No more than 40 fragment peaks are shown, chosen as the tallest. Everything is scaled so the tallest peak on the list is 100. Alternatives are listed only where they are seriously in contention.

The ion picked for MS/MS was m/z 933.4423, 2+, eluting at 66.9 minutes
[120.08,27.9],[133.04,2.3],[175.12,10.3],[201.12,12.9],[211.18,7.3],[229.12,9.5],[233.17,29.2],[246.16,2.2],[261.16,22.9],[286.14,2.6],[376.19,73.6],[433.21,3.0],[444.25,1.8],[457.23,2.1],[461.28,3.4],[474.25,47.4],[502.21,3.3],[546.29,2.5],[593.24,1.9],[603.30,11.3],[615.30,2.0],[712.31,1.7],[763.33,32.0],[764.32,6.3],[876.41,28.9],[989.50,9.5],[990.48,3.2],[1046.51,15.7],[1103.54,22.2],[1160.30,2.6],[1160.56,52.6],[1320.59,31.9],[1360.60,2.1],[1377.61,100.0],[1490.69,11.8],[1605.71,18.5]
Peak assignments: 175.12 = y1 +R, 246.16 = y2 +A, 474.25 = y4 +PM, 603.30 = y5 +E, 763.33 = y6 +C[+57.0215], 876.41 = y7 +L, 989.50 = y8 +L, 1046.51 = y9 +G, 1160.56 = y11 +GG, 1320.59 = y12 +C[+57.0215], 1377.61 = y13 +G, 1490.69 = y14 +I, 1605.71 = y15 +D, 261.16 = b2 +FL, 376.19 = b3 +D, 546.29 = b5 +IG, 990.48 = b10, 1103.54 = b11 +L, 457.23 = y4-NH3, 1360.60 = y13-NH3, 233.17 = a2, 286.14 = DIG internal, 120.08 = imm(F), 133.04 = imm(C(cam))
ID: FLDIGC[+57.0215]GGGLLC[+57.0215]EPMAR
Chance of being right: 99%
Molecular formula: C79H128N22O24S3
Monoisotopic mass: 1864.8634 Da
Mass error: +3.6 ppm
Share of listed intensity explained: 91%
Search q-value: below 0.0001
Protein: Ubiquinone biosynthesis O-methyltransferase (ubiG, Q2YLN5)
Observed mass: 1864.870 Da

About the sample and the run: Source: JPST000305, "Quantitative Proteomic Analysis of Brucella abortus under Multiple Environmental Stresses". The sample was obtained from Brucella abortus. The sample: strain: 104-M; material: cells. The peptides come from proteins digested with trypsin. Data acquired on Q Exactive.